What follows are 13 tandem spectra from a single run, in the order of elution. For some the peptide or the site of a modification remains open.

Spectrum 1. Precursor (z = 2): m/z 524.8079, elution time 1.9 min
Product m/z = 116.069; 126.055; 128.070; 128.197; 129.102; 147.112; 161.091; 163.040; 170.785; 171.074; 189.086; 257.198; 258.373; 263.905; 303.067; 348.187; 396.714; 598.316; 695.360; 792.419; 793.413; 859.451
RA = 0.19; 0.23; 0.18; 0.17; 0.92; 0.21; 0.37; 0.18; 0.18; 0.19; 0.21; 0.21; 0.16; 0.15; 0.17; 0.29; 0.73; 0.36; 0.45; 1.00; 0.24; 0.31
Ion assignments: 147.11 y_1; 598.32 y_6; 348.19 y_7^2; 792.42 y_8; 396.71 y_8^2; 257.20 b_2; 129.10 y_1-H2O
Best match: KKPPPAPEGK
Match confidence: high
Not ruled out: none found

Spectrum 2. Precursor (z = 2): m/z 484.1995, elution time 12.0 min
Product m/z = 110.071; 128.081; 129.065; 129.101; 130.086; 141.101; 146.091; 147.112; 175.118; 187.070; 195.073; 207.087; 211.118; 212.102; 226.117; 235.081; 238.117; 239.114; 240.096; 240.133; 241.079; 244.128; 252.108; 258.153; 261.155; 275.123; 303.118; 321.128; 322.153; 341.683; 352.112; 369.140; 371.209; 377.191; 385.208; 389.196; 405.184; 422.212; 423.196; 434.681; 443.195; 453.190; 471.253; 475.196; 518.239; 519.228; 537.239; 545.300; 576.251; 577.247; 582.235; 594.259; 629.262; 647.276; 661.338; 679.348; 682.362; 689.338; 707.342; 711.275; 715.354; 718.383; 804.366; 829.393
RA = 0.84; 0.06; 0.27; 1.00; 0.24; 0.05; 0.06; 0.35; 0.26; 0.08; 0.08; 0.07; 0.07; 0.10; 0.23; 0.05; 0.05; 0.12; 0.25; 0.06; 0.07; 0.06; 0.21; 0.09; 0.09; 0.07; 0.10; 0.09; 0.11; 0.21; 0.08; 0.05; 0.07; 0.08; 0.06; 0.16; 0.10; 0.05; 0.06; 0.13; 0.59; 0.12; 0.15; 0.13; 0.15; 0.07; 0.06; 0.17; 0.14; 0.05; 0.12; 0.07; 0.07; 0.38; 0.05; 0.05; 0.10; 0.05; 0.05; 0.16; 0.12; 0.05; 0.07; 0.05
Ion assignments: 175.12 y_1; 322.15 y_2; 453.19 y_3; 582.24 y_4; 711.28 y_5; 258.15 y_2-CH4SO; 389.20 y_3-CH4SO; 518.24 y_4-CH4SO; 647.28 y_5-CH4SO; 239.11 b_2-H2O; 240.10 b_2-NH3; 369.14 b_3-NH3; 475.20 prec-H2O^2
Best match: QQEEMM[Oxidation]R
Match confidence: moderate
Not ruled out: QQEEM[Oxidation]MR, very low

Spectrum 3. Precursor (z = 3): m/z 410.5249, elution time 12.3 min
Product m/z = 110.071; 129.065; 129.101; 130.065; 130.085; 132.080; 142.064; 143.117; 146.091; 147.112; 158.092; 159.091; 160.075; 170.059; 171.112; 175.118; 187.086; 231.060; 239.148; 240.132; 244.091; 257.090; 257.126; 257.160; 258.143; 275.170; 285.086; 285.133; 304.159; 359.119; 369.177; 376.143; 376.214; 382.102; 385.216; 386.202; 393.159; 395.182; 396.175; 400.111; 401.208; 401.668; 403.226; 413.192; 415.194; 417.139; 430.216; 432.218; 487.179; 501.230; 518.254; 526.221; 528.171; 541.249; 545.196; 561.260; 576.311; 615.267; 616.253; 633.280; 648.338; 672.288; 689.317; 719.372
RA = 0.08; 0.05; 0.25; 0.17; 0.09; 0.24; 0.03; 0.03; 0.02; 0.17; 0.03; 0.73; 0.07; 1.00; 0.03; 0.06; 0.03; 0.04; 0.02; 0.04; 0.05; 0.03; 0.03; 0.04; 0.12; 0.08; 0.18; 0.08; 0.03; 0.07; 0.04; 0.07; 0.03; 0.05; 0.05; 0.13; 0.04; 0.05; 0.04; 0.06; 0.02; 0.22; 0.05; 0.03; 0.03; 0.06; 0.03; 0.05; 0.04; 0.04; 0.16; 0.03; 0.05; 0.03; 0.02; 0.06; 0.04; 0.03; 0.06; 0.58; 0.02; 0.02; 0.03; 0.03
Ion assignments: 175.12 y_1; 304.16 y_2; 432.22 y_3; 561.26 y_4; 689.32 y_5; 285.13 b_2; 413.19 b_3; 541.25 b_4; 158.09 y_1-NH3; 415.19 y_3-NH3; 672.29 y_5-NH3; 395.18 b_3-H2O; 110.07 imm H
Best match: HFQQQEQER
Match confidence: high
Not ruled out: none found

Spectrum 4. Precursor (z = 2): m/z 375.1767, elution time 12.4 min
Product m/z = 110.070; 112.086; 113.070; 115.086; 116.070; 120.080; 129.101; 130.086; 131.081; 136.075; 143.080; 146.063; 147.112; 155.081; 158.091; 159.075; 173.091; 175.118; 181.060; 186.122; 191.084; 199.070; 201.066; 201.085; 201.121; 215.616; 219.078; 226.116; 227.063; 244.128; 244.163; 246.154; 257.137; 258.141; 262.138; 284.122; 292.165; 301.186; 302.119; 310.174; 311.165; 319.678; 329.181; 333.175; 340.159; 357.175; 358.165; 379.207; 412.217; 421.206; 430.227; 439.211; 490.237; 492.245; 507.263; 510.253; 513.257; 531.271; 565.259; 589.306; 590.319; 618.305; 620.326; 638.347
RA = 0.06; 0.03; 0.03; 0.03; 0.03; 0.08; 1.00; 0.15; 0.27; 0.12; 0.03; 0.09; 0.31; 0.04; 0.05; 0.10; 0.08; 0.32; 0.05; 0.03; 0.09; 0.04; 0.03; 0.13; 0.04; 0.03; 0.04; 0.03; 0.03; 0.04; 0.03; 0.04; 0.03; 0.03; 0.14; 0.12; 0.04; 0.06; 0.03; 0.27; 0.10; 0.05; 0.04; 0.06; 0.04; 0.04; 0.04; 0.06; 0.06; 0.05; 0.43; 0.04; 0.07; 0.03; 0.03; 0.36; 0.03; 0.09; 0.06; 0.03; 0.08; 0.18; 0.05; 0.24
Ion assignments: 147.11 y_1; 262.14 y_2; 333.18 y_3; 430.23 y_4; 215.62 y_4^2; 531.27 y_5; 618.31 y_6; 219.08 b_2; 129.10 y_1-H2O; 130.09 y_1-NH3; 244.13 y_2-H2O; 412.22 y_4-H2O; 257.14 y_5-H2O^2; 201.07 b_2-H2O; 191.08 a_2; 284.12 internal PAD; 357.18 internal STPA
Best match: MSTPADK
Match confidence: very high
Not ruled out: none found

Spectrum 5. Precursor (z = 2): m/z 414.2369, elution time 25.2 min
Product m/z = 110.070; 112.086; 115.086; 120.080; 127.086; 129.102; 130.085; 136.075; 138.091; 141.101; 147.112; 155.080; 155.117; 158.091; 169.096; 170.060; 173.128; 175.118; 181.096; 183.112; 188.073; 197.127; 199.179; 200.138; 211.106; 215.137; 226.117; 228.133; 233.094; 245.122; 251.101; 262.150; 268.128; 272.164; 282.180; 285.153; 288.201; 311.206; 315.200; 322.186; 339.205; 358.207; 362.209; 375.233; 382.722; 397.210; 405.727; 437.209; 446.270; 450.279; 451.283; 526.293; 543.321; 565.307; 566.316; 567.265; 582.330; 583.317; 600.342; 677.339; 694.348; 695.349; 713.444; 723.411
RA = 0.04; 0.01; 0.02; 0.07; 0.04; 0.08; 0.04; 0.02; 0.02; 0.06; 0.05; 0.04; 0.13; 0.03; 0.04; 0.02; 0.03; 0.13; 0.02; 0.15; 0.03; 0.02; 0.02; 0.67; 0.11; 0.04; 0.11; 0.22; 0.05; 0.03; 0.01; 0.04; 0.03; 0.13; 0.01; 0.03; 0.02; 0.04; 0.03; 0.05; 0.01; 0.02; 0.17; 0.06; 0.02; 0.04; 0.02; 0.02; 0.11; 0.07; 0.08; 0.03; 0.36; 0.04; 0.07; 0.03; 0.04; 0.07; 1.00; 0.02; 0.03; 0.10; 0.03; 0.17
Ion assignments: 175.12 y_1; 262.15 y_2; 375.23 y_3; 446.27 y_4; 543.32 y_5; 272.16 y_5^2; 600.34 y_6; 228.13 b_2; 285.15 b_3; 158.09 y_1-NH3; 245.12 y_2-NH3; 358.21 y_3-NH3; 526.29 y_5-NH3; 582.33 y_6-H2O; 583.32 y_6-NH3; 211.11 b_2-NH3; 268.13 b_3-NH3; 200.14 a_2; 405.73 prec-NH3^2; 127.09 internal GP-CO; 141.10 internal PA-CO; 155.08 internal GP; 169.10 internal PA; 226.12 internal GPA; 282.18 internal PAL; 112.09 imm R-NH3
Best match: NLGPALSR
Match confidence: very high
Not ruled out: none found

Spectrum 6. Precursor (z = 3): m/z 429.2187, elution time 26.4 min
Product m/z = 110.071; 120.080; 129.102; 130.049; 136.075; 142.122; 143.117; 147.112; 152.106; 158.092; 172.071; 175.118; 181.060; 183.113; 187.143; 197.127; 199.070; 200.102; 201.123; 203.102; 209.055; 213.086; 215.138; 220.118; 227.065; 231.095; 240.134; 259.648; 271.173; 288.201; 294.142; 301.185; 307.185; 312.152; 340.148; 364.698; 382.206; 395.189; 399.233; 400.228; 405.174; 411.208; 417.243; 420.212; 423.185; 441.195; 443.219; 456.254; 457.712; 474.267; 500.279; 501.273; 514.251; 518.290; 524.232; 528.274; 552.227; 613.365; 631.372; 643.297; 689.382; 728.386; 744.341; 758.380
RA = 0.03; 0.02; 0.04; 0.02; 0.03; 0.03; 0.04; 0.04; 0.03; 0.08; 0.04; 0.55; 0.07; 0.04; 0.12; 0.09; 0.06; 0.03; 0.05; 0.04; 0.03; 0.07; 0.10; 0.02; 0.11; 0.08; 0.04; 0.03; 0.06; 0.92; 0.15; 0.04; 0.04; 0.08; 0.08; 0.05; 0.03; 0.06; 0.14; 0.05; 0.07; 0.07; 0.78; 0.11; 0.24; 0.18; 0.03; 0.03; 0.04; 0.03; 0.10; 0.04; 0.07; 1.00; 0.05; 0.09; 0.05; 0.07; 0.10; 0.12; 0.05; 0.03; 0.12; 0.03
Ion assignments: 175.12 y_1; 500.28 y_4; 613.37 y_5; 307.19 y_5^2; 728.39 y_6; 364.70 y_6^2; 443.22 b_8^2; 158.09 y_1-NH3
Best match: ERTNGDIVPER
Match confidence: high
Not ruled out: none found

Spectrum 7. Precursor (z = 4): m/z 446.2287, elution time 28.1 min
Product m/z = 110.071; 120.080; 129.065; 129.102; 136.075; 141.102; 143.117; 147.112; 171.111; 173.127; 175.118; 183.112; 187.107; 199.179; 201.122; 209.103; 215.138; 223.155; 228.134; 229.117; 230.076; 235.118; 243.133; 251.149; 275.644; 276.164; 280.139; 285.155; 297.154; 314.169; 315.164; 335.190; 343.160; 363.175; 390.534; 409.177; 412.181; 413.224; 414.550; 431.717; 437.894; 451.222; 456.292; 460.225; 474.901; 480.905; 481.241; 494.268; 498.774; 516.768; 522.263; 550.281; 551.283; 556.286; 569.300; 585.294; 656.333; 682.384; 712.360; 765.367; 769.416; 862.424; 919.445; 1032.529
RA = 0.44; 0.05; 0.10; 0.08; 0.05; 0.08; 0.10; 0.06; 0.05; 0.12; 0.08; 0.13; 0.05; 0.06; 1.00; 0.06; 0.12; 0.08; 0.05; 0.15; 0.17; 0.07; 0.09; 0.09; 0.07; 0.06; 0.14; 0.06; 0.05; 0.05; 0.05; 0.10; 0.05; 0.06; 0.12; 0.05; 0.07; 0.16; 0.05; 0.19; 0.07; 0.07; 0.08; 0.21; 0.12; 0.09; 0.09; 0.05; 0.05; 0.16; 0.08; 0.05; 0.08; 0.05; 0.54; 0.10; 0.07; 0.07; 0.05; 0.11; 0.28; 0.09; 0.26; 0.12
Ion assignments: 175.12 y_1; 276.16 y_2; 413.22 y_3; 550.28 y_4; 275.64 y_4^2; 765.37 y_7; 862.42 y_8; 431.72 y_8^2; 919.45 y_9; 460.23 y_9^2; 1032.53 y_10; 516.77 y_10^2; 585.29 y_11^2; 390.53 y_11^3; 656.33 y_13^2; 437.89 y_13^3; 480.91 y_14^3; 229.12 b_2; 451.22 y_9-H2O^2; 201.12 a_2; 143.12 internal LG-CO; 171.11 internal LG; 209.10 internal AH; 215.14 internal IE-CO; 223.16 internal HL-CO; 243.13 internal IE; 251.15 internal HL; 280.14 internal AAH; 314.17 internal IEA; 409.18 internal EAAH; 110.07 imm H; 481.24 y_14^3+i
Best match: DLIEAAHLGPGGTHHTR
Match confidence: very high
Not ruled out: none found
Likely also present: GAVDGGLSIPHSTK, charge 3, m/z 446.90; its peaks: 129.07 b_2; 147.11 y_1; 228.13 b_3; 335.19 y_3; 343.16 b_4; 569.30 y_5; 682.38 y_6; 769.42 y_7

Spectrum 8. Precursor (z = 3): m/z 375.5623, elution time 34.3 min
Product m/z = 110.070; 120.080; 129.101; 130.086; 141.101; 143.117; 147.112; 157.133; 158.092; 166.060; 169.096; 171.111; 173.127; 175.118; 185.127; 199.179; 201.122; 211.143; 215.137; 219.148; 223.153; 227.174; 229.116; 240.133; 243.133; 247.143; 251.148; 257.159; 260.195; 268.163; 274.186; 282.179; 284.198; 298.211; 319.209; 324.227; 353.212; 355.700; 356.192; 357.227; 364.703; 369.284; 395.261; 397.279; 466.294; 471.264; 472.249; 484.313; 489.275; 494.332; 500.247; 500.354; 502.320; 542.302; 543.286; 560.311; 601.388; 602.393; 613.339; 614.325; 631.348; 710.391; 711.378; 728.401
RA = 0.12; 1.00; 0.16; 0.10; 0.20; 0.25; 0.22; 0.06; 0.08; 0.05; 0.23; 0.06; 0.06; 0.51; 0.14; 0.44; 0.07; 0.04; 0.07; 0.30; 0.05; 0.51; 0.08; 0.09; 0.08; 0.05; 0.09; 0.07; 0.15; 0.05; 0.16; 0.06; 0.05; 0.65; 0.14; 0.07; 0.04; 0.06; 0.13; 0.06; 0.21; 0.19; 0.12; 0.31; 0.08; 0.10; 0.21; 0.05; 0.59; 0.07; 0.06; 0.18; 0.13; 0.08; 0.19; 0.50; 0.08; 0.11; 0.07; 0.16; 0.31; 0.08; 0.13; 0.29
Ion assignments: 175.12 y_1; 274.19 y_2; 489.28 y_4; 560.31 y_5; 631.35 y_6; 728.40 y_7; 364.70 y_7^2; 227.17 b_2; 298.21 b_3; 397.28 b_4; 494.33 b_5; 158.09 y_1-NH3; 257.16 y_2-NH3; 471.26 y_4-H2O; 472.25 y_4-NH3; 542.30 y_5-H2O; 543.29 y_5-NH3; 613.34 y_6-H2O; 614.33 y_6-NH3; 710.39 y_7-H2O; 711.38 y_7-NH3; 355.70 y_7-H2O^2; 356.19 y_7-NH3^2; 199.18 a_2; 369.28 a_4; 141.10 internal PA-CO; 143.12 internal AV-CO; 157.13 internal LA-CO; 169.10 internal PA; 171.11 internal AV; 173.13 internal TV-CO; 185.13 internal LA; 201.12 internal TV; 240.13 internal PAA; 268.16 internal AVP
Best match: LLAVPAANTVR
Match confidence: very high
Not ruled out: none found

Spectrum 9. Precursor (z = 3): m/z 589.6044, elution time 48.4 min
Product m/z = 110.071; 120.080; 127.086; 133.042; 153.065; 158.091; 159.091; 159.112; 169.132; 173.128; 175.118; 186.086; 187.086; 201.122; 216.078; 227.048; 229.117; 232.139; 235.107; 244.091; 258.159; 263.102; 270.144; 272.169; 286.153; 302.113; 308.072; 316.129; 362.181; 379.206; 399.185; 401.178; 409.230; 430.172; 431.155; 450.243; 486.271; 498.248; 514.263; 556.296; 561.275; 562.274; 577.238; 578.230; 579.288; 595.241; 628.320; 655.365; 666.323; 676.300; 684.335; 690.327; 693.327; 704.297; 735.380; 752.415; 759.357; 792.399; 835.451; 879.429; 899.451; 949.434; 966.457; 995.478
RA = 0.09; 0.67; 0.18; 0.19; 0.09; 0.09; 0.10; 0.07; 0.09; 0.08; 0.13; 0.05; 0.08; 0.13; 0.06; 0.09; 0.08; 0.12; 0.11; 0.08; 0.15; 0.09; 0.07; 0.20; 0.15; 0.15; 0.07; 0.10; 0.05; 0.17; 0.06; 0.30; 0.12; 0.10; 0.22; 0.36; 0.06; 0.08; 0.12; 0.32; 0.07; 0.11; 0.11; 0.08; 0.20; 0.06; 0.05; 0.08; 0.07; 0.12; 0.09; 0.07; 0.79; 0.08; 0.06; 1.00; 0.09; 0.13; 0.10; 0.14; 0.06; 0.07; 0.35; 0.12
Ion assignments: 175.12 y_1; 272.17 y_2; 409.23 y_3; 556.30 y_4; 655.37 y_5; 752.42 y_6; 899.45 y_7; 186.09 b_2; 835.45 y_7-CH4SO; 995.48 y_8-CH4SO; 316.13 b_3-NH3; 430.17 b_4-H2O; 431.16 b_4-NH3; 577.24 b_5-H2O; 690.33 b_6-H2O; 158.09 a_2; 110.07 imm H; 120.08 imm F; 133.04 imm C(cam)
Best match: QGFDFLC[Carbamidomethyl]M[Oxidation]PVFHPR
Match confidence: very high
Not ruled out: none found

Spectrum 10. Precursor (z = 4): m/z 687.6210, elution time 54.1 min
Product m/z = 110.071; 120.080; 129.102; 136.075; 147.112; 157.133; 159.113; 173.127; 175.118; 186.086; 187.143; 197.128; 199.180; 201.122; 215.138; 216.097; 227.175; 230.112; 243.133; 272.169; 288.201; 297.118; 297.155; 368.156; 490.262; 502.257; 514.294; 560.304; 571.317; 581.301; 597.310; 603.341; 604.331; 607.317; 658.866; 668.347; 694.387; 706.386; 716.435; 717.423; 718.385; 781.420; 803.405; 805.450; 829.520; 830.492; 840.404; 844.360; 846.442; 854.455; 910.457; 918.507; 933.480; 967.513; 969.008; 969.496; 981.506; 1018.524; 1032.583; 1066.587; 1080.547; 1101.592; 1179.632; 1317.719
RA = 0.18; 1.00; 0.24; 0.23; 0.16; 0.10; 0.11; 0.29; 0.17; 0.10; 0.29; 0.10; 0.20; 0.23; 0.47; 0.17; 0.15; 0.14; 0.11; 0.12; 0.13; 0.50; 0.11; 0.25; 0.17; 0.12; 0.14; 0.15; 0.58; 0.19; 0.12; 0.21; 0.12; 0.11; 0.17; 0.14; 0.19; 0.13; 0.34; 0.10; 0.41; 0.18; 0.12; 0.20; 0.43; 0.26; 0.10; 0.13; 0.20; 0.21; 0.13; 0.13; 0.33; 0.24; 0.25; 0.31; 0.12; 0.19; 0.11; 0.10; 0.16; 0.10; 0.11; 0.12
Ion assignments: 147.11 y_1; 967.51 y_8; 1066.59 y_9; 658.87 y_11^2; 854.46 y_14^2; 969.01 y_16^2; 186.09 b_2; 129.10 y_1-H2O; 297.12 b_3-NH3; 368.16 b_4-NH3; 581.30 b_6-H2O; 694.39 b_7-H2O; 110.07 imm H; 136.08 imm Y
Best match: QGQAITLVTQYDIHLVHAIEEQIK
Match confidence: high
Not ruled out: none found

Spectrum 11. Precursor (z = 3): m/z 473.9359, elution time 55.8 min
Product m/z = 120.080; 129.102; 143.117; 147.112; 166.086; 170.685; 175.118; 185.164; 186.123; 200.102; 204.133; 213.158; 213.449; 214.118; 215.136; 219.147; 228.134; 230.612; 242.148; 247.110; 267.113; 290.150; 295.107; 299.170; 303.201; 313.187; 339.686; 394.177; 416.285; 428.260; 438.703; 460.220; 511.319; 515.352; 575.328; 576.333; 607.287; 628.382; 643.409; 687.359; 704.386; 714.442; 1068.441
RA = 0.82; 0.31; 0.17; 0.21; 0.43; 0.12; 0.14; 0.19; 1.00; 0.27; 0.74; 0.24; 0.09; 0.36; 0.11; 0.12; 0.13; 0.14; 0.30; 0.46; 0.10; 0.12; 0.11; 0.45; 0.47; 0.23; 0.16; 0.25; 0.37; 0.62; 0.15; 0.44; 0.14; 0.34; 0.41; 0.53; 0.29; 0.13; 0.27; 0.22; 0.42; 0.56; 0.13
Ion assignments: 147.11 y_1; 204.13 y_2; 303.20 y_3; 416.29 y_4; 515.35 y_5; 643.41 y_6; 714.44 y_7; 214.12 b_2; 313.19 b_3; 460.22 b_4; 607.29 b_5; 129.10 y_1-H2O; 186.12 a_2; 185.16 internal VL-CO; 200.10 internal AQ; 213.16 internal VL; 228.13 internal QV; 247.11 internal VM[Oxidation]; 267.11 internal M[Oxidation]F-CO; 295.11 internal M[Oxidation]F; 299.17 internal VAQ; 394.18 internal VM[Oxidation]F; 120.08 imm F
Best match: NVVM[Oxidation]FVAQVLVGK
Match confidence: very high
Not ruled out: none found

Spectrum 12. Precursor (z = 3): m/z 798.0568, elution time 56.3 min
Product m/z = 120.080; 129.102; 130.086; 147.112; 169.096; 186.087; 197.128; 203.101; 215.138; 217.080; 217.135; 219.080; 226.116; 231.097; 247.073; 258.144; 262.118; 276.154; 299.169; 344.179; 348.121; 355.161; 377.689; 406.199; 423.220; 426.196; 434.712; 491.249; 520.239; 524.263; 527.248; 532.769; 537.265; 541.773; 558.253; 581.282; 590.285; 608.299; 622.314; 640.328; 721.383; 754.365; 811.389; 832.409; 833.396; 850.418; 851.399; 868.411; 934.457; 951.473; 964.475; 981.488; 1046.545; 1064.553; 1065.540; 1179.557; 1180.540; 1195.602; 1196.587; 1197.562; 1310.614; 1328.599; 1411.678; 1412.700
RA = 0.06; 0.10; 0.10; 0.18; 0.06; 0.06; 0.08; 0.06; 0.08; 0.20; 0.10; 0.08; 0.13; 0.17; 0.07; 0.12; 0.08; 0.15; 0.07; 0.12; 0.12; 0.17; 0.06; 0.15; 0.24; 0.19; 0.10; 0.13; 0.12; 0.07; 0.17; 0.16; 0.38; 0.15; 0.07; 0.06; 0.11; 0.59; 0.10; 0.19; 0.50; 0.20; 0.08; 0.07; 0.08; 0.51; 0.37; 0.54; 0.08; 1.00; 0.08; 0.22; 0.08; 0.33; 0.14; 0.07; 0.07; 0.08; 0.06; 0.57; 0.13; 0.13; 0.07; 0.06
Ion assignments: 147.11 y_1; 276.15 y_2; 423.22 y_3; 537.27 y_4; 608.30 y_5; 721.38 y_6; 850.42 y_7; 951.47 y_8; 1064.55 y_9; 1195.60 y_10; 1310.61 y_11; 1411.68 y_12; 169.10 b_2; 426.20 b_4; 527.25 b_5; 640.33 b_6; 754.37 b_7; 811.39 b_8; 868.41 b_9; 981.49 b_10; 1197.56 b_12; 1328.60 b_13; 129.10 y_1-H2O; 130.09 y_1-NH3; 258.14 y_2-H2O; 406.20 y_3-NH3; 520.24 y_4-NH3; 590.29 y_5-H2O; 832.41 y_7-H2O; 833.40 y_7-NH3; 934.46 y_8-NH3; 1046.55 y_9-H2O; 524.26 y_9-NH3^2; 622.31 b_6-H2O; 964.48 b_10-NH3; 1179.56 b_12-H2O; 1180.54 b_12-NH3; 1196.59 prec^2; 186.09 internal AN; 197.13 internal TL-H2O; 203.10 internal ET-CO; 215.14 internal TL; 217.08 internal TD; 219.08 internal DM-CO; 226.12 internal PQ; 231.10 internal ET; 247.07 internal DM; 262.12 internal NF; 299.17 internal LAN; 344.18 internal ETL; 348.12 internal TDM; 355.16 internal PQE; 120.08 imm F
Best match: APQETLNGGITDMLTELANFEK
Match confidence: high
Not ruled out: PAQETLNGGITDMLTELANFEK, very low

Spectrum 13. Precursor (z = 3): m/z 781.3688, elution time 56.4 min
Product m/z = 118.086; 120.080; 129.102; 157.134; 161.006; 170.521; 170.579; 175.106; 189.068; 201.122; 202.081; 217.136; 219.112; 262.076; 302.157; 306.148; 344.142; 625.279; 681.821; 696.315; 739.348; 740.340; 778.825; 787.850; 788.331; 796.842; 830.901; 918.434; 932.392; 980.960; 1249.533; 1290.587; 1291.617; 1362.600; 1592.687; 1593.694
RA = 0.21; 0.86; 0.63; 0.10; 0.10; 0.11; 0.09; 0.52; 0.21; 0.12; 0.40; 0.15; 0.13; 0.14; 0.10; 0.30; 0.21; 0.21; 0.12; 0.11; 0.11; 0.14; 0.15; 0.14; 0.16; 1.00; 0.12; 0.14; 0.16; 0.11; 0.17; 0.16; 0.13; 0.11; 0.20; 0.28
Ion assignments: 118.09 y_1; 175.11 y_2; 306.15 y_3; 202.08 b_2; 625.28 b_12^2; 681.82 b_13^2; 1592.69 b_15; 796.84 b_15^2; 787.85 b_15-H2O^2; 788.33 b_15-NH3^2; 189.07 internal MG; 219.11 internal FA; 344.14 internal DDI; 120.08 imm F; 1593.69 b_15+i
Best match: NSTSGTIKETDDIDDIFALMGV
Match confidence: high
Not ruled out: none found

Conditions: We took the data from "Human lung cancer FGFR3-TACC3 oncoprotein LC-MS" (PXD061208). The sample derives from Homo sapiens. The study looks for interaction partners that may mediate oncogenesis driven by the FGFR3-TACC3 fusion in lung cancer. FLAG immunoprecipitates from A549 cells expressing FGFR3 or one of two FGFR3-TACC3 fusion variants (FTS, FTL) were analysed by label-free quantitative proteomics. Recorded for this sample: strain: A549; material: cell lysate immunoprecipitate; extract: anti-FLAG immunoprecipitation. Proteins were digested with trypsin. Spectra were acquired by HCD fragmentation; the instrument was Orbitrap Exploris 480.